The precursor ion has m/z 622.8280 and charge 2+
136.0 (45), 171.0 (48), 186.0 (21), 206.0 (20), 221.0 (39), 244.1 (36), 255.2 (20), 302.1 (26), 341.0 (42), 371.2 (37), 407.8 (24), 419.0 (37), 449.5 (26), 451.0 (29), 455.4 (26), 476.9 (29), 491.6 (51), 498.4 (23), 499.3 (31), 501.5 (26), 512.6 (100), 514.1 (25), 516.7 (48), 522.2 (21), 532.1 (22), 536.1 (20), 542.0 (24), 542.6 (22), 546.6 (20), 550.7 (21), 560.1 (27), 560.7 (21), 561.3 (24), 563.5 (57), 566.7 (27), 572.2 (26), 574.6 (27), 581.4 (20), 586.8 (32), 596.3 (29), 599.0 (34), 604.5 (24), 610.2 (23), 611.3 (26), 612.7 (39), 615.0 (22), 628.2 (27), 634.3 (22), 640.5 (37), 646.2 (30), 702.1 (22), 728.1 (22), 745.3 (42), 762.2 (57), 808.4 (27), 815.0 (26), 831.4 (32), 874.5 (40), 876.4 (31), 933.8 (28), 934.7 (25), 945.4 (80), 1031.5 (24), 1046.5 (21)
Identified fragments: a2 at 171.0, y2-18 at 186.0, b4 at 371.2, y4 at 419.0, y11(2+) at 572.2, b6 at 599.0, y6-18 at 628.2, y6 at 646.2, y7 at 745.3, b8-18 at 808.4, y8 at 874.5, y9 at 945.4, y10 at 1046.5
Peptide: TPTAEVINNTGK [99%]
Modified residues: none | Molecular formula: C52H89N15O20 | Monoisotopic mass: 1243.6408 Da | Mass error: +0.5 ppm | Matched intensity: 23% | Cleavages seen: 7 of 11 | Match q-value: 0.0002 | From protein: Hemagglutinin (H16_B0179, Q0K4U4) | Protein positions: 95-106 | Stretches of unproven order: I7-N8, N9-K12

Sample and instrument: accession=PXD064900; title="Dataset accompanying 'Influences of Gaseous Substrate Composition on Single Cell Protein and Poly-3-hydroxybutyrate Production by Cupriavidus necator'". Species of origin: Cupriavidus necator H16. Experimental condition: strain: H16 (ATCC 17699); material: cell pellet; medium: defined minimal medium DSM 55 modified. Enzymatic digestion was performed using trypsin. Instrument for these spectra: Orbitrap Fusion Lumos. Fragment m/z values are accurate only to about 0.5.